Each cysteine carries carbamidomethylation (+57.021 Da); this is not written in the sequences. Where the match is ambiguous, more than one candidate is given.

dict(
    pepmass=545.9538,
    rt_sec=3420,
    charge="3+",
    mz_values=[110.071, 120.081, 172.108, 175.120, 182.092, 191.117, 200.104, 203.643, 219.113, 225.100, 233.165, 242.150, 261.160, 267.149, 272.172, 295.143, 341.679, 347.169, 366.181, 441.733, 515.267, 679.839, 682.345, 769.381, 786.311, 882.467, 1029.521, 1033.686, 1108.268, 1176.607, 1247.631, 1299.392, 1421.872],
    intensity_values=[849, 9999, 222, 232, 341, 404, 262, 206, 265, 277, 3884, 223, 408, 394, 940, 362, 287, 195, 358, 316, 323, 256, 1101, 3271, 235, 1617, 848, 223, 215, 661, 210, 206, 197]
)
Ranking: {"FLQAFFISHCLPR": "confident"}
Chemical formula: C78H114N20O17S | Monoisotopic mass: 1634.8392 Da | Mass error: +0.3 ppm | Backbone bonds with an ion: 9 of 12 | Protein's organism: Homo sapiens | Precursor neutral mass: 1634.840 Da | Stretches of unproven order: F1-L2, H9-L11
Fragment annotation:
  120.08 F immonium
  233.17 a2
  769.38 y6
  882.47 y7
  682.35 y5
  272.17 y2
  110.07 H immonium
  1029.52 y8
  1176.61 y9
  261.16 b2
  191.12 int. AF-CO
  267.15 int. FF-CO
  295.14 int. FF
  366.18 int. AFF
  515.27 y8(2+)
  441.73 y7(2+)
  341.68 y5(2+)
  225.10 int. SH
  219.11 int. AF
  200.10 int. QA
  679.84 y11-NH3(2+)
  175.12 y1
  242.15 int. LQ
  172.11 int. QA-CO
  1247.63 y10
  347.17 int. QAF

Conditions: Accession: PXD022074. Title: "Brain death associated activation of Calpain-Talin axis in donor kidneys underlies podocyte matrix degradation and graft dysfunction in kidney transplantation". The sample comes from Homo sapiens. Recorded for this sample: run type: fraction series; material: kidney cortex biopsy, pooled; fraction: gel slice 15. The proteins underwent trypsin digestion. The spectra were recorded on Q Exactive HF.